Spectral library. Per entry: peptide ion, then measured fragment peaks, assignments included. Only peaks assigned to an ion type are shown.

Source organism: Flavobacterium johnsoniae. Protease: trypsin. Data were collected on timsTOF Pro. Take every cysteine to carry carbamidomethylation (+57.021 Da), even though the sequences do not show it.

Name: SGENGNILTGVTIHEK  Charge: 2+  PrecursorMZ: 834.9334
413.214	7	y3
427.155	5	b5-H2O
428.149	4	b5-NH3
526.296	2	y4
542.190	5	b6-NH3
627.343	5	y5
655.265	9	b7-NH3
672.304	2	b7
726.402	2	y6
753.903	2	y14-H2O 2+
767.363	2	b8-H2O
783.434	12	y7
785.390	4	b8
884.486	17	y8
926.429	2	b10-NH3
997.567	23	y9
1110.665	4	y10
1668.856	100	p
Reliability: 0.99